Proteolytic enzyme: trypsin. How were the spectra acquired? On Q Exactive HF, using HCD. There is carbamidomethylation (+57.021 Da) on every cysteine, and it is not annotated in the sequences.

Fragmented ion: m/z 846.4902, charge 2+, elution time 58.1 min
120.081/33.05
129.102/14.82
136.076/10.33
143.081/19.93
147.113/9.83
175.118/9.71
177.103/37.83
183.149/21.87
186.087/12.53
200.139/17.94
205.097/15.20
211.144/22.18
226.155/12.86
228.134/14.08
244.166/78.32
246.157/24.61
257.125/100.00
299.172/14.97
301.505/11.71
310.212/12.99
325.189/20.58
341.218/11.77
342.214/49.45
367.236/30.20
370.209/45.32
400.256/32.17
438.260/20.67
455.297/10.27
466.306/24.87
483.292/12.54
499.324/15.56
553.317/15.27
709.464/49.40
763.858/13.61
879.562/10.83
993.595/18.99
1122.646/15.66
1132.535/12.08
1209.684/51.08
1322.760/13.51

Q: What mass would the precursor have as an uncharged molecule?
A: The calculation (m/z − 1.00728) × 2 returns 1690.966 Da.

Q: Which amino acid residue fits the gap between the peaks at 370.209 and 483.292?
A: A gap of 113.083 fits leucine or isoleucine (L/I), residue mass 113.084.

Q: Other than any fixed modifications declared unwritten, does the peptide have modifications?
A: The answer is no.

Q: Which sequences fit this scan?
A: AANLLSENGLPIVGVPK
Certainty: near certain, 99%
Other candidates: nothing close

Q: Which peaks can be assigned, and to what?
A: [(129.102, "y1-18"), (143.081, "b2"), (147.113, "y1"), (183.149, "int. LP-28"), (186.087, "int. AN"), (200.139, "int. NL-28"), (211.144, "int. LP"), (226.155, "y2-18"), (228.134, "int. NL"), (244.166, "y2"), (257.125, "b3"), (299.172, "int. ANL"), (310.212, "int. PIV"), (341.218, "int. NLL"), (342.214, "a4"), (367.236, "int. PIVG"), (370.209, "b4"), (400.256, "y4"), (455.297, "a5"), (483.292, "b5"), (499.324, "y5"), (553.317, "y11-17^2"), (709.464, "y7"), (879.562, "y9"), (993.595, "y10"), (1122.646, "y11"), (1209.684, "y12"), (1322.760, "y13")]

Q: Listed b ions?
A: b2, b3, b4 and b5.

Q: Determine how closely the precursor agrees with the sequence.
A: m/z (calc) = 846.4882; error = +2.4 ppm.

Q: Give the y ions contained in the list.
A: y1, y2, y4, y5, y7, y9, y10, y11, y12 and y13.

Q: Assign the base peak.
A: m/z 257.125 is b3: the first 3 residues (AAN), charge 1+.